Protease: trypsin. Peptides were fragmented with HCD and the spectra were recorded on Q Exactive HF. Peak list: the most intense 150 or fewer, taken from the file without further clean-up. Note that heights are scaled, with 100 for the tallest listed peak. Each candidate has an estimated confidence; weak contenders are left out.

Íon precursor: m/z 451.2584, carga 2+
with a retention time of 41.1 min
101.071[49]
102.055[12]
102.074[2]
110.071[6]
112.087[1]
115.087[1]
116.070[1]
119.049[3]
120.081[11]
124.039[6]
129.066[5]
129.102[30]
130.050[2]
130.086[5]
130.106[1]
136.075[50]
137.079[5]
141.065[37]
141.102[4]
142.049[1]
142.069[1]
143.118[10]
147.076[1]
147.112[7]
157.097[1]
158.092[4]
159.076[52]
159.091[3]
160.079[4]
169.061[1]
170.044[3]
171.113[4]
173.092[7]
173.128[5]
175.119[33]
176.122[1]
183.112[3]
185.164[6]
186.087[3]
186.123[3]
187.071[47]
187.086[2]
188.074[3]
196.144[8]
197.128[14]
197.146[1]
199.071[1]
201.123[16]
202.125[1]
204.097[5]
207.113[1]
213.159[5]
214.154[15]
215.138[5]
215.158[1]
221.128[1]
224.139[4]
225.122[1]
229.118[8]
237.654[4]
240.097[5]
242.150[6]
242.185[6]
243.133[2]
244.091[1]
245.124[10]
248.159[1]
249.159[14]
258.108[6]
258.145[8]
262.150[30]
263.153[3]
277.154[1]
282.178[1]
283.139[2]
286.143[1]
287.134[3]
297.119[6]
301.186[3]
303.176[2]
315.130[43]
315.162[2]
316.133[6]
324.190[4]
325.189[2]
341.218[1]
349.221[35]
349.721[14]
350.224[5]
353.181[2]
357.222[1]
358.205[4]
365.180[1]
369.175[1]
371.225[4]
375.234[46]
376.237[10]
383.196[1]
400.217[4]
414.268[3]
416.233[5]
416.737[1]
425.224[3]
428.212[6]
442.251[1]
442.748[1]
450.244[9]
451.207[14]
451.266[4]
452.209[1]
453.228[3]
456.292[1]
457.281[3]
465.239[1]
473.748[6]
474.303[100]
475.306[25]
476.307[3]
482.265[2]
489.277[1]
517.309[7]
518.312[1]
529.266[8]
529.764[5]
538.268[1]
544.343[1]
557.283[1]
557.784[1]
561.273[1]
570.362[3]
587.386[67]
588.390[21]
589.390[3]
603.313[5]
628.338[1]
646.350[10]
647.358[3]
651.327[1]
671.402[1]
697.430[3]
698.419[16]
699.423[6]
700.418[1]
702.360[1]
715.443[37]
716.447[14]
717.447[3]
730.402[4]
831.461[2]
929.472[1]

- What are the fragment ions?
  175.12 → y1 +R
262.15 → y2 +S
375.23 → y3 +I
474.30 → y4 +V
237.65 → y4++
587.39 → y5 +I
715.44 → y6 +Q
187.07 → b2 +GE
315.13 → b3 +Q
428.21 → b4 +I
158.09 → y1-NH3
245.12 → y2-NH3
357.22 → y3-H2O
358.21 → y3-NH3
456.29 → y4-H2O
570.36 → y5-NH3
697.43 → y6-H2O
698.42 → y6-NH3
349.22 → y6-H2O++
169.06 → b2-H2O
297.12 → b3-H2O
159.08 → a2
287.13 → a3
400.22 → a4
442.25 → precursor-H2O++
173.13 → internal-IS-CO
183.11 → internal-IS-H2O
185.16 → internal-IV-CO
201.12 → internal-IS
213.16 → internal-IV
214.15 → internal-QI-CO
240.10 → internal-EQ-H2O
242.15 → internal-QI
258.11 → internal-EQ
341.22 → internal-QIV
101.07 → imm(Q)
102.06 → imm(E)
112.09 → imm(R-NH3)
102.07 → imm(Q) isotope
160.08 → a2 isotope
176.12 → y1 isotope
188.07 → b2 isotope
202.13 → internal-IS isotope
215.16 → internal-QI-CO isotope
263.15 → y2 isotope
316.13 → b3 isotope
349.72 → y6-H2O++ isotope
350.22 → y6-H2O++ 2nd isotope
376.24 → y3 isotope
475.31 → y4 isotope
476.31 → y4 2nd isotope
588.39 → y5 isotope
589.39 → y5 2nd isotope
699.42 → y6-NH3 isotope
716.45 → y6 isotope
717.45 → y6 2nd isotope

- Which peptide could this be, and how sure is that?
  {"GEQIVISR": "99%"}

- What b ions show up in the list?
  b2, b3 and b4.

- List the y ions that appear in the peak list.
  y1, y2, y3, y4, y5 and y6.